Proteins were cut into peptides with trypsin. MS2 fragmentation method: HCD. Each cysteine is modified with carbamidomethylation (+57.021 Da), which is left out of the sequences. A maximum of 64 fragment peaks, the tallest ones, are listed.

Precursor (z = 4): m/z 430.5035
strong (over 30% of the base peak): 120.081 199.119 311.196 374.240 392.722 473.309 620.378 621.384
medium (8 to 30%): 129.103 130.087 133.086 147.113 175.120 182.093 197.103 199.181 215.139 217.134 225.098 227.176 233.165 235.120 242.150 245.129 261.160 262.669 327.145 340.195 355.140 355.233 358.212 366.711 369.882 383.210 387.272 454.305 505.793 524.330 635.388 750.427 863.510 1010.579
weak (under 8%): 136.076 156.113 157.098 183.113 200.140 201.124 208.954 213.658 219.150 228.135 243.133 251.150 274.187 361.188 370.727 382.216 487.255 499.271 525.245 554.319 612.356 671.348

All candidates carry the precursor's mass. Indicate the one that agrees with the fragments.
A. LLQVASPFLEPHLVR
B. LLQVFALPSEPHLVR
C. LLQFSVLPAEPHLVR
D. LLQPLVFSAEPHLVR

LLQVASPFLEPHLVR, choice A. b and y ions with a match: 16 for A, 11 for B, 10 for C and 10 for D.

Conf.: confident
What each peak is:
120.081 imm F
175.120 y1
199.181 a2
200.140 int(QV-CO)
215.139 int(LE-CO)
217.134 int(PF-CO)
227.176 b2
228.135 int(QV)
233.165 int(FL-CO)
235.120 int(PH)
242.150 int(LQ)
243.133 int(LE)
245.129 int(PF)
251.150 int(HL)
261.160 int(FL)
262.669 y4++
274.187 y2
311.196 y5++
355.233 b3
358.212 int(PFL)
366.711 y6-H2O++
369.882 y9+++
387.272 y3
454.305 b4
487.255 int(PFLE)
505.793 y8++
524.330 y4
554.319 y9++
621.384 y5
750.427 y6
863.510 y7
1010.579 y8